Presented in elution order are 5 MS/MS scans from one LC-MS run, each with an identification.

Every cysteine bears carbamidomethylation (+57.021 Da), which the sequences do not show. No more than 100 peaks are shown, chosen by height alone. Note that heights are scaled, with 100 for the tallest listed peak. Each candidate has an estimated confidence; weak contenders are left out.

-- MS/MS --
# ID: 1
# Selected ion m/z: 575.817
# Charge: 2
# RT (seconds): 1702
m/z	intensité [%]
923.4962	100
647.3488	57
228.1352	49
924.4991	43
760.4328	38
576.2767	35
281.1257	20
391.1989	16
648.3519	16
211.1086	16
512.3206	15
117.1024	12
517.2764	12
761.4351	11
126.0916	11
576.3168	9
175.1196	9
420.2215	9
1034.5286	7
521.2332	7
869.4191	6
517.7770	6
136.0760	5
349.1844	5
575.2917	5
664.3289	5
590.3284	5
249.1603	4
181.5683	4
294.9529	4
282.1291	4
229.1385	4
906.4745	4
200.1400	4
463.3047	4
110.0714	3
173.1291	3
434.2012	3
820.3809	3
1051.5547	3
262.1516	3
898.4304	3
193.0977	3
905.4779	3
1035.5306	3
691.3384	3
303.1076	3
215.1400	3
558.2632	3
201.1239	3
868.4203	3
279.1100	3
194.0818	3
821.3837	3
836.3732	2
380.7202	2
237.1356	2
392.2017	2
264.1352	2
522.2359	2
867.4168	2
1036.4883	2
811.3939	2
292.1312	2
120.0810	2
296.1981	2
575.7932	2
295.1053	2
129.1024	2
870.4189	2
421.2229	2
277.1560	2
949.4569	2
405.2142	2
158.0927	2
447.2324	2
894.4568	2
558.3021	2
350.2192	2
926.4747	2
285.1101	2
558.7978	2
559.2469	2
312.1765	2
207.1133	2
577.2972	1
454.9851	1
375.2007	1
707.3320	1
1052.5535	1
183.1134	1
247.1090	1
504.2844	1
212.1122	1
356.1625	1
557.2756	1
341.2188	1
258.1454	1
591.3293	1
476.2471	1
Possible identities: {"VQYLGK[Acetyl]ASSR": "99%"}
Share of listed intensity explained: 66%
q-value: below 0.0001
Observed mass: 1149.619 Da
Annotation: y8 (923.4962); y6 (647.3488); b2 (228.1352); y8 isotope (924.4991); y7 (760.4328); b3 (391.1989); y6 isotope (648.3519); b2-NH3 (211.1086); y9-H2O++ (517.2764); y7 isotope (761.4351); imm K(ac)-NH3 (126.0916); y1 (175.1196); y4 (420.2215); y9-NH3 (1034.5286); y9-H2O++ isotope (517.7770); imm Y (136.0760); y3 (349.1844); y5 (590.3284); int(YL-CO) (249.1603); b2 isotope (229.1385); y8-NH3 (906.4745); a2 (200.1400); y9 (1051.5547); y2 (262.1516); y9-NH3 isotope (1035.5306); y7++ (380.7202); b3 isotope (392.2017); int(QY-CO) (264.1352); int(QY) (292.1312); y4 isotope (421.2229); int(YL) (277.1560); int(QYL) (405.2142); y1-NH3 (158.0927); y9 isotope (1052.5535); b4 (504.2844); b2-NH3 isotope (212.1122); int(LGK[Acetyl]) (341.2188); y5 isotope (591.3293)

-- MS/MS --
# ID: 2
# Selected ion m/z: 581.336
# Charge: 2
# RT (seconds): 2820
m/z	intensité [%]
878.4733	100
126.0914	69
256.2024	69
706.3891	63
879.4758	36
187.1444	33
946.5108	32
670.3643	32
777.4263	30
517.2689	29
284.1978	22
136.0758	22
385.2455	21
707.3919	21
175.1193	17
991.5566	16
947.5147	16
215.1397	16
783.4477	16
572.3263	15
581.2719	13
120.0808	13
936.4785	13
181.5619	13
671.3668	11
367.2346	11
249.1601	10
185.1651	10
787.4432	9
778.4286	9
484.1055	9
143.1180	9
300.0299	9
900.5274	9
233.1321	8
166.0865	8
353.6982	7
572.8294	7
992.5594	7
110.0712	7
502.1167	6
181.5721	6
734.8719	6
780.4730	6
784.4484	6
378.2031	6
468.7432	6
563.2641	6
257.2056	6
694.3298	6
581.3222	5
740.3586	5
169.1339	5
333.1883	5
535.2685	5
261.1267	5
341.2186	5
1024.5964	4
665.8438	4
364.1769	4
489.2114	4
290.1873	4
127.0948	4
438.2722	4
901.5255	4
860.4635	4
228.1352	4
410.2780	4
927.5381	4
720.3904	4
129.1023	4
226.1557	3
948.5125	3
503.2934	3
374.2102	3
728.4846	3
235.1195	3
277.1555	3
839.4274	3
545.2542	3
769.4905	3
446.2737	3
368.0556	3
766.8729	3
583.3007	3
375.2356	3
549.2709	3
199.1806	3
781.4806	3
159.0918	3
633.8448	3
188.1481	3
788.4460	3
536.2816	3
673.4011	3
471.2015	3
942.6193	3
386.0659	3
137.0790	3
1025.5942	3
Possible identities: {"K[Acetyl]LTAPYLSAR": "99%"}
Share of listed intensity explained: 59%
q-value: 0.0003
Observed mass: 1160.657 Da
Annotation: y8 (878.4733); imm K(ac)-NH3 (126.0914); a2 (256.2024); y6 (706.3891); y8 isotope (879.4758); int(LT-CO) (187.1444); y7 (777.4263); b2 (284.1978); imm Y (136.0758); b3 (385.2455); y6 isotope (707.3919); y1 (175.1193); y9 (991.5566); int(LT) (215.1397); parent-H2O++ (572.3263); b3-H2O (367.2346); int(YL-CO) (249.1601); y7 isotope (778.4286); a1 (143.1180); y6++ (353.6982); parent-H2O++ isotope (572.8294); y9 isotope (992.5594); a2 isotope (257.2056); y3 (333.1883); imm K(ac)-NH3 isotope (127.0948); b4-H2O (438.2722); y8-H2O (860.4635); int(PYL) (374.2102); int(YL) (277.1555); y4 (446.2737); int(LT-CO) isotope (188.1481); imm Y isotope (137.0790)

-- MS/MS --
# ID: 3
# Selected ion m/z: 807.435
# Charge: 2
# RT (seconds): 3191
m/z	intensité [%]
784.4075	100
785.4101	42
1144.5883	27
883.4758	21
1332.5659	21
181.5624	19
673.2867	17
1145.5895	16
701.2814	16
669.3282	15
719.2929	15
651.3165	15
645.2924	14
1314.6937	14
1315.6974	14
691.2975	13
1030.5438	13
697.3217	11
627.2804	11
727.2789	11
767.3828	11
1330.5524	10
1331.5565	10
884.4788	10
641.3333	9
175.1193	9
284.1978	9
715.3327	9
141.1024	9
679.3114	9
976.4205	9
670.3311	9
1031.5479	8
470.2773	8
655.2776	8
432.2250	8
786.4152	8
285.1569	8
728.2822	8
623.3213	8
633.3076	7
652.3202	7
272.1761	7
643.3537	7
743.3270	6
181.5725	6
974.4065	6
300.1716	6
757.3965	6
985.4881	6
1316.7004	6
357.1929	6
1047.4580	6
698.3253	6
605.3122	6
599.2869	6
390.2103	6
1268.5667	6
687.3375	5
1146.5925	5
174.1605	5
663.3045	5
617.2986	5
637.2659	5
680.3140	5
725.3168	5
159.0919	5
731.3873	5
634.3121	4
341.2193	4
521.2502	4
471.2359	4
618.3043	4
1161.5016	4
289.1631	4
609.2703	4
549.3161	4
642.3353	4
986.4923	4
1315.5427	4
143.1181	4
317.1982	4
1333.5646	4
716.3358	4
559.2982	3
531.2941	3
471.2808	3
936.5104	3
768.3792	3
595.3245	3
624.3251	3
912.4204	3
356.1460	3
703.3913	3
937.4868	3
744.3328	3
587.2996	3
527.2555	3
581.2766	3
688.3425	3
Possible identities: {"IWK[Acetyl]NFVPQQQQR": "99%"}
Share of listed intensity explained: 42%
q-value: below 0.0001
Observed mass: 1612.855 Da
Annotation: y6 (784.4075); y6 isotope (785.4101); y9 (1144.5883); y7 (883.4758); y9 isotope (1145.5895); y10 (1314.6937); y10 isotope (1315.6974); y8 (1030.5438); y6-NH3 (767.3828); y7 isotope (884.4788); y1 (175.1193); y8 isotope (1031.5479); b3 (470.2773); int(K[Acetyl]NF) (432.2250); y6 2nd isotope (786.4152); a2 (272.1761); b2 (300.1716); y10 2nd isotope (1316.7004); y9 2nd isotope (1146.5925); imm W (159.0919); b5 (731.3873); int(WK[Acetyl]N) (471.2359); int(WK[Acetyl]NF) (618.3043); imm K(ac) (143.1181); y4 (559.2982); int(K[Acetyl]NFV) (531.2941); b3 isotope (471.2808); y6-NH3 isotope (768.3792); a5 (703.3913)

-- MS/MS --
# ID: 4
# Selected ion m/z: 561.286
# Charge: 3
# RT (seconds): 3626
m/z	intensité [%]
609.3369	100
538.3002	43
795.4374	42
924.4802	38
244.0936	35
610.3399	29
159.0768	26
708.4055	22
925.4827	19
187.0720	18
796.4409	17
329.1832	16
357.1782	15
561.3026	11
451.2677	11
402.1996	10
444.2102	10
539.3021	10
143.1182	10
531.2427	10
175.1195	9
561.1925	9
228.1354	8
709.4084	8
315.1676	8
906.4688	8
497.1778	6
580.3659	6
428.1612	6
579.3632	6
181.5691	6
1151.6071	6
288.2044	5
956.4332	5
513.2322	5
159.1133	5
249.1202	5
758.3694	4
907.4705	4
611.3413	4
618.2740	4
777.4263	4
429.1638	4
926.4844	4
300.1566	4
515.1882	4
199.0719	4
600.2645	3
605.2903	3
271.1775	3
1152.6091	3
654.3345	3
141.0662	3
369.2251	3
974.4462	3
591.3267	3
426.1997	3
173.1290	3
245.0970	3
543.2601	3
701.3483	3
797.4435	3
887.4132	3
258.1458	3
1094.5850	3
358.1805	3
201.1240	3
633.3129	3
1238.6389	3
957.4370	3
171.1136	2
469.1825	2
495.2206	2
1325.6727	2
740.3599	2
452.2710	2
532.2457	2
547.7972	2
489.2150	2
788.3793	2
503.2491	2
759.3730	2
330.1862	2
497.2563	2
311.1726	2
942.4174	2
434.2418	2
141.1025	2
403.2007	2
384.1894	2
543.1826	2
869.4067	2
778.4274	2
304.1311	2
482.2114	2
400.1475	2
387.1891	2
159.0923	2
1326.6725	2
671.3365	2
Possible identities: {"DAGISSGK[Acetyl]ESVASYLR": "99%"}
Share of listed intensity explained: 84%
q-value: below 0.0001
Observed mass: 1680.836 Da
Annotation: y5 (609.3369); y4 (538.3002); y7 (795.4374); y8 (924.4802); b3 (244.0936); y5 isotope (610.3399); a2 (159.0768); y6 (708.4055); y8 isotope (925.4827); b2 (187.0720); y7 isotope (796.4409); a4 (329.1832); b4 (357.1782); y3 (451.2677); int(SSGK[Acetyl]) (402.1996); b5 (444.2102); y4 isotope (539.3021); imm K(ac) (143.1182); b6 (531.2427); y1 (175.1195); int(GK[Acetyl]) (228.1354); y6 isotope (709.4084); int(SGK[Acetyl]) (315.1676); y8-H2O (906.4688); y10 (1151.6071); y2 (288.2044); b10-H2O (956.4332); b6-H2O (513.2322); b8 (758.3694); y8-H2O isotope (907.4705); y5 2nd isotope (611.3413); y7-H2O (777.4263); y8 2nd isotope (926.4844); int(K[Acetyl]E) (300.1566); y2-NH3 (271.1775); y10 isotope (1152.6091); y12-H2O++ (654.3345); b10 (974.4462); y5-H2O (591.3267); b5-H2O (426.1997); int(IS-CO) (173.1290); b3 isotope (245.0970); y7 2nd isotope (797.4435); b9 (887.4132); int(GIS) (258.1458); y9 (1094.5850); b4 isotope (358.1805); int(IS) (201.1240); y11 (1238.6389); b10-H2O isotope (957.4370); int(GI) (171.1136); y12 (1325.6727); b8-H2O (740.3599); y3 isotope (452.2710); b6 isotope (532.2457); y9++ (547.7972); a6 (503.2491); b8 isotope (759.3730); a4 isotope (330.1862); y3-NH3 (434.2418); int(SSGK[Acetyl]) isotope (403.2007); b9-H2O (869.4067); y7-H2O isotope (778.4274); int(K[Acetyl]ES) (387.1891); y12 isotope (1326.6725)

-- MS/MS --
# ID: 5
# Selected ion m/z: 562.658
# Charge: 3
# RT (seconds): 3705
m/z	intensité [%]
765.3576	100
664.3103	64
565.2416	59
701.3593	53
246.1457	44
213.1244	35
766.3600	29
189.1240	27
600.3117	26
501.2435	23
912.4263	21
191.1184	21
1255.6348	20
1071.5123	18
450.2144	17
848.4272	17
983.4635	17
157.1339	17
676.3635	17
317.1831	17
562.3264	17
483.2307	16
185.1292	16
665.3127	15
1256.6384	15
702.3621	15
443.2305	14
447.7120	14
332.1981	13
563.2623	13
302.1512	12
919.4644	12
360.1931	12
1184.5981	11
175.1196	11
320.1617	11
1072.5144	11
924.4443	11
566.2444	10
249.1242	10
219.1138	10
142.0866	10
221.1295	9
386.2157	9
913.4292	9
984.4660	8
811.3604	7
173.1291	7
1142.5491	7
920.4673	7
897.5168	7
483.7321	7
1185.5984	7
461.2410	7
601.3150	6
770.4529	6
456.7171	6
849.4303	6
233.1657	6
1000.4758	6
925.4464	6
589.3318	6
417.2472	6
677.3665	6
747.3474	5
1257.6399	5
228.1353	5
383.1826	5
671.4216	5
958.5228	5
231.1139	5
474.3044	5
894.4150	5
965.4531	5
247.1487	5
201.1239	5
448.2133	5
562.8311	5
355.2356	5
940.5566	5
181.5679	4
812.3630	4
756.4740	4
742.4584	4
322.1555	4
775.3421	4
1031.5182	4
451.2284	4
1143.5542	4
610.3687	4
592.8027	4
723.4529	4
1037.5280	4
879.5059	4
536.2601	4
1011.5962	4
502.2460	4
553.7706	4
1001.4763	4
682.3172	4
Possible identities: {"K[Acetyl]VRPSLSSLSDLVSR": "90%"}
Share of listed intensity explained: 5%
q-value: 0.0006
Observed mass: 1684.952 Da
Annotation: y6 (676.3635); y1 (175.1196); b8 (897.5168); y5 (589.3318); y6 isotope (677.3665); y4 (474.3044); b5 (610.3687); b6 (723.4529); b8-H2O (879.5059)

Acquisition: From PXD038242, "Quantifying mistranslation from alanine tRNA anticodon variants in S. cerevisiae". Sample: Saccharomyces cerevisiae. The sample: material: cells; medium: medium lacking leucine and uracil. Digested with trypsin. The spectra come from Orbitrap Eclipse, and fragmentation was by HCD.